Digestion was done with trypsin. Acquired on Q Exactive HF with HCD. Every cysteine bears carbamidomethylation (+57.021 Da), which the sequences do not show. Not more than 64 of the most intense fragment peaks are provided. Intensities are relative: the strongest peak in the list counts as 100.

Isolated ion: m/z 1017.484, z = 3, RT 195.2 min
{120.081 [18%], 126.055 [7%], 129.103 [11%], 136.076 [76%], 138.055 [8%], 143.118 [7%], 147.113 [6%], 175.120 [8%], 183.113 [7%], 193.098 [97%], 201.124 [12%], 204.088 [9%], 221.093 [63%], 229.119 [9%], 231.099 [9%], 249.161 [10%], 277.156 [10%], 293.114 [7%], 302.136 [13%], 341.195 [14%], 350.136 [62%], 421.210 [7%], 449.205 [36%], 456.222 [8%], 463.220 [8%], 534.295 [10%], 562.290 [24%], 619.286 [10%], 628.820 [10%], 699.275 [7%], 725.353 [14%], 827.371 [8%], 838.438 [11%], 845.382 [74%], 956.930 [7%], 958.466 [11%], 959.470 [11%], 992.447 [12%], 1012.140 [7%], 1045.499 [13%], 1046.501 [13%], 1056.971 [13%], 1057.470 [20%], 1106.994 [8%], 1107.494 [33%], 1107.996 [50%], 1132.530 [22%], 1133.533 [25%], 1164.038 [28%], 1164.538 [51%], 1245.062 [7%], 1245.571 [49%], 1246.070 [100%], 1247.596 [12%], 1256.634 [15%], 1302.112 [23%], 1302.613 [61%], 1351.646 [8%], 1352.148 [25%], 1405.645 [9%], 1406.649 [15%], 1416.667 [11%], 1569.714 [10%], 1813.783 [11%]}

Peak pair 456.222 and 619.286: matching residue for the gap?
It works out to 163.064, which fits tyrosine (Y) (residue mass 163.063).

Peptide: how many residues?
The peptide is 26 residues long.

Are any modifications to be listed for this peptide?
None.

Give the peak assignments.
129.10 y1-H2O
136.08 Imm-Y
147.11 y1
183.11 LS-H2O internal
193.10 a2
201.12 LS internal
221.09 b2
229.12 EV internal
231.10 TE internal
249.16 LY-CO internal
277.16 LY internal
293.11 YE internal
302.14 TEA internal
341.20 y3
350.14 b3
421.21 a4
449.21 b4
456.22 y4
534.30 a5
562.29 b5
619.29 y5
699.28 PEYDGH internal
725.35 b6
827.37 y7-H2O
838.44 b7
845.38 y7
958.47 y8
959.47 y8 isotope
1045.50 y9
1046.50 y9 isotope
1106.99 y19^2+
1132.53 y10
1133.53 y10 isotope
1245.06 y21^2+
1405.65 y12
1406.65 y24-H2O^2+

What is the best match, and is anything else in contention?
1. GYEVLYLTEAVDEYCLSSLPEYDGHK, very strong

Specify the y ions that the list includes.
y1, y3, y4, y5, y7, y8, y9, y10, y12, y19 and y21.